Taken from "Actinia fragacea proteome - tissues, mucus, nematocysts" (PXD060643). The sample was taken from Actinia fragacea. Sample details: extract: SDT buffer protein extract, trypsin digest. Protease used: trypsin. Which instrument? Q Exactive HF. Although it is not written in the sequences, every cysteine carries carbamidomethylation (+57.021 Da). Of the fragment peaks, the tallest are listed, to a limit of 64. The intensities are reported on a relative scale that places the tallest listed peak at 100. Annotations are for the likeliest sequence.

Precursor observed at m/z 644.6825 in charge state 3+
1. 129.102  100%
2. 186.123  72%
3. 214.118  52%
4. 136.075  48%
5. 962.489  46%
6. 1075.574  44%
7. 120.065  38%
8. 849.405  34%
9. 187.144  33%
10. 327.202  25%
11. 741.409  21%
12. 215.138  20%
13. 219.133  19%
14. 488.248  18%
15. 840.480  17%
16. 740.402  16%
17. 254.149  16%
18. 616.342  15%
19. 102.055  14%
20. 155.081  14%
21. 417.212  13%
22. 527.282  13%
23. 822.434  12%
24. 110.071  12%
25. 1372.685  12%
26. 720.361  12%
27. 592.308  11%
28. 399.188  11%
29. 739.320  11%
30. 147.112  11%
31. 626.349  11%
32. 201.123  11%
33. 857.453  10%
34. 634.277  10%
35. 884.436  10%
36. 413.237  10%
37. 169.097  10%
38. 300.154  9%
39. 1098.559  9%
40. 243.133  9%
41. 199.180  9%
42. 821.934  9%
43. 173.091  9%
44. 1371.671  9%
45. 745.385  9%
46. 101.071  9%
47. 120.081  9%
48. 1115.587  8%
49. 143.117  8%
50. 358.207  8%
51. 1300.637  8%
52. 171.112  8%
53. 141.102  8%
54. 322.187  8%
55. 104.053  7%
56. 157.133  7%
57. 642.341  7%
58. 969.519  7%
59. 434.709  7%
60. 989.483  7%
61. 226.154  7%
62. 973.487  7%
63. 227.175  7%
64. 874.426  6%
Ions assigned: 120.065: y1; 219.133: y2; 215.138: b2; 642.341: b6; 741.409: b7; 840.480: b8; 969.519: b9; 1098.559: b10; 740.402: b14^2; 821.934: b15^2; 857.453: b16^2; 102.055: y1-H2O; 201.123: y2-H2O; 187.144: a2; 254.149: int PGV; 399.188: int PDSV; 417.212: int PGVY; 488.248: int PGVYA; 136.075: immonium Y; 822.434: b15^2 M+1
Interpretation: TIKPDSVVEEKPGVYAVT [0.99]
Calculated monoisotopic mass: 1931.0252 Da
Error: +0.3 ppm
Intensity explained: 33%
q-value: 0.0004
Protein match: Filamin-A-like (LOC116305872, A0A6P8IWE9)
Observed mass: 1931.026 Da
Termini: one end was not made by the enzyme